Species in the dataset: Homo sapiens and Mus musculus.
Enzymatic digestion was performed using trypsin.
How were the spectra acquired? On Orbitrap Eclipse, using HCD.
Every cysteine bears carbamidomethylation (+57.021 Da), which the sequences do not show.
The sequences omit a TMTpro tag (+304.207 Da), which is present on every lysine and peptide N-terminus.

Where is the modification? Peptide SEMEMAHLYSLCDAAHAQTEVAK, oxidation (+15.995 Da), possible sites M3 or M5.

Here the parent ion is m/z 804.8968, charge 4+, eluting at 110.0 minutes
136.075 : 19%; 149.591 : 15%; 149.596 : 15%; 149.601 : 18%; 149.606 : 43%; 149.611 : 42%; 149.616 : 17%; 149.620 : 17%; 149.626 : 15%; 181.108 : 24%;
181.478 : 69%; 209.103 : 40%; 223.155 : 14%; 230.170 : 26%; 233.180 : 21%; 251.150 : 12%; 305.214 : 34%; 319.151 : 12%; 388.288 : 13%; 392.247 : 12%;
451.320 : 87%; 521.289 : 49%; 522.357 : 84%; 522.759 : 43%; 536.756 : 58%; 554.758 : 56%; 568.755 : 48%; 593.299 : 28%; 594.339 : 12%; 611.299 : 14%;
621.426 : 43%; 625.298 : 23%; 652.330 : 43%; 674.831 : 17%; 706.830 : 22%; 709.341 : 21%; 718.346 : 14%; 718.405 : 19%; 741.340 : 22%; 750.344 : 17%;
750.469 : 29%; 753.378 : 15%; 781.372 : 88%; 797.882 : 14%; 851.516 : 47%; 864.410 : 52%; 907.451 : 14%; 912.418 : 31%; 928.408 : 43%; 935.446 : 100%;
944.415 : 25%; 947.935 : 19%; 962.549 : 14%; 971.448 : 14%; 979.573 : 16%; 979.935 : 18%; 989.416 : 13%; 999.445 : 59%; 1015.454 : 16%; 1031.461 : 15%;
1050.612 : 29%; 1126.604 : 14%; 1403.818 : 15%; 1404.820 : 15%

M5 is the site: SEMEM(ox)AHLYSLCDAAHAQTEVAK. There is a fit between b3+ at 652.330 and b4+ at 781.372 and M5, and none between b3+ at 652.330 and b4+ at 781.372 and M3.

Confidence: 99%
Fragment matches:
Imm-Y	136.075
internal AH-CO	181.108
internal AH	209.103
internal HL-CO	223.155
internal HL	251.150
whole tag	305.214
b1+	392.247
y1+	451.320
b2+	521.289
y2+	522.357
b7++	568.755
y8++	594.339
y3+	621.426
b8++	625.298
b3+	652.330
y21++++	674.831
b9++	706.830
b10-H2O++	741.340
b10++	750.344
y4+	750.469
a4+	753.378
b4+	781.372
b11-H2O++	797.882
y5+	851.516
b5-CH4SO+	864.410
b5+	928.408
b6-CH4SO+	935.446
b13++	944.415
y6-NH3+	962.549
a6+	971.448
y6+	979.573
b14++	979.935
b6+	999.445
b15++	1015.454
y7+	1050.612